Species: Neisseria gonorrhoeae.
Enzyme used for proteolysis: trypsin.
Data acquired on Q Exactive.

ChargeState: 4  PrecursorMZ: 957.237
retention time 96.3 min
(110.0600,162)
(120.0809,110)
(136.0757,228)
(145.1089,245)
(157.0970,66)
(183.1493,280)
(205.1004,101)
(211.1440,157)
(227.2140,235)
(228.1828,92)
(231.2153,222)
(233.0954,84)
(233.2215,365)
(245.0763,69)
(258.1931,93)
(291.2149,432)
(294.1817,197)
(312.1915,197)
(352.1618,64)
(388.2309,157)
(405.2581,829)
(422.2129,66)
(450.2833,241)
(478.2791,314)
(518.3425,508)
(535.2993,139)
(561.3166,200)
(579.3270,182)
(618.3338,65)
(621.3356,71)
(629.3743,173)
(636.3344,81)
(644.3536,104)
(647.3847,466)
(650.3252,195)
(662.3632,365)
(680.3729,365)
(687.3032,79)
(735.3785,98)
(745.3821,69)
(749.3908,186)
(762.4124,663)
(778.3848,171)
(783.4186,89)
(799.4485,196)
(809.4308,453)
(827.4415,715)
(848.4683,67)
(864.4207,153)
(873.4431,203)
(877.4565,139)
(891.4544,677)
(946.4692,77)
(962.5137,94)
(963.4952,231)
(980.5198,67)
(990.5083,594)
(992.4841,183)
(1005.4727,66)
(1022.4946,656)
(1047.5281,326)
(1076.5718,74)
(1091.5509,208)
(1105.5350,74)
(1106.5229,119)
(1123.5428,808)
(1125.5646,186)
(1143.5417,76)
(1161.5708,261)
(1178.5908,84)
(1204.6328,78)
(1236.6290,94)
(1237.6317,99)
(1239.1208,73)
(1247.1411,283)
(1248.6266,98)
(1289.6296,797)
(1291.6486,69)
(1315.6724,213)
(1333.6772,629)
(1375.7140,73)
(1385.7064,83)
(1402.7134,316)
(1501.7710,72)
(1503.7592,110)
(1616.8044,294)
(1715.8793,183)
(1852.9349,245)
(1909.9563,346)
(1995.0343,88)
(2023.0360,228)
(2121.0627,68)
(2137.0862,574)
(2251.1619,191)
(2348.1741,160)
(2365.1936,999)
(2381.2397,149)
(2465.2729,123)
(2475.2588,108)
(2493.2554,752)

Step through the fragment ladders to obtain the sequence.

Neutral precursor mass: 3824.919 Da, from m/z 957.237 at charge 4+.

y series read C-terminus first; origin at water plus a proton (19.018):
y1 291.2149: +272.1971 = K(+144.10)
y2 405.2581: +114.0432 = N
y3 518.3425: +113.0844 = L/I
y4 647.3847: +129.0422 = E
y5 762.4124: +115.0277 = D
y6 891.4544: +129.0420 = E
y7 1022.4946: +131.0402 = M
y8 1123.5428: +101.0482 = T
y9 1236.6290: +113.0862 = L/I
y10 1333.6772: +97.0482 = P
The gap from the last y ion to the whole peptide (MH+) is 2492.25, which corresponds to an unassigned stretch

b series, N-terminal residue first, counted from a proton (1.007):
b1 258.1931: +257.1858 = L/I with the terminal +144.10
b3 478.2791: +220.0860 = a gap, perhaps G + Y
b4 579.3270: +101.0479 = T
b5 680.3729: +101.0459 = T
b6 827.4415: +147.0686 = F
b7 990.5083: +163.0668 = Y
b8 1047.5281: +57.0198 = G
b9 1161.5708: +114.0427 = N
b10 1289.6296: +128.0588 = Q
b11 1402.7134: +113.0838 = L/I
b12 1501.7710: +99.0576 = V
b13 1616.8044: +115.0334 = D
b14 1715.8793: +99.0749 = V
b15 1852.9349: +137.0556 = H
b16 1909.9563: +57.0214 = G
b17 2023.0360: +113.0797 = L/I
b18 2137.0862: +114.0502 = N
b20 2365.1936: +228.1074 = a gap, perhaps D + L/I, or E + V, or M + P
b21 2493.2554: +128.0618 = Q

So far the sequence reads (itraq4)-L{220.0860}TTFYGNQLVDVHGLN{228.1074}QPLTMEDELNK(itraq4), with masses in place of the unread parts. I and L are not distinguished.

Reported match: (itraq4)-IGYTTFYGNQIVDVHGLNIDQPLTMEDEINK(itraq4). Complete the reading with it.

220.0860 Da is GY, whose residues add up to 220.085.
228.1074 Da is ID, whose residues add up to 228.111.
The whole peptide comes to 3824.917 Da, against 3824.919 measured.

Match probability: 0.99
Identified fragments: 2365.1936 b20; 405.2581 y2; 1123.5428 y8; 1289.6296 b10; 2493.2554 b21; 827.4415 b6; 891.4544 y6; 762.4124 y5; 1022.4946 y7; 1333.6772 y10; 990.5083 b7; 2137.0862 b18; 518.3425 y3; 647.3847 y4; 809.4308 b6-H2O; 291.2149 y1; 662.3632 b5-H2O; 680.3729 b5; 1909.9563 b16; 1047.5281 b8; 1402.7134 b11; 478.2791 b3; 1616.8044 b13; 1247.1411 b21²⁺; 183.1493 internal PL-CO; 1161.5708 b9; 1852.9349 b15; 145.1089 cleaved tag; 450.2833 a3; 2023.0360 b17; 136.0757 Imm-Y; 1315.6724 y10-H2O; 873.4431 y6-H2O; 561.3166 b4-H2O; 312.1915 internal PLT; 294.1817 internal PLT-H2O; 799.4485 a6; 1715.8793 b14; 579.3270 b4; 629.3743 y4-H2O; 2348.1741 b20-NH3; 388.2309 y2-NH3; 211.1440 internal PL; 2465.2729 a21; 1106.5229 y8-NH3; 120.0809 Imm-F; 2475.2588 b21-H2O; 205.1004 internal TM-CO; 1237.6317 y9 M+1; 1236.6290 y9; 962.5137 a7; 258.1931 b1; 1995.0343 a17; 233.0954 internal TM; 687.3032 internal PLTMED; 946.4692 b16-H2O²⁺; 1105.5350 y8-H2O; 1501.7710 b12; 745.3821 y5-NH3; 245.0763 internal ED; 1005.4727 y7-NH3; 422.2129 internal HGLN; 352.1618 internal DVH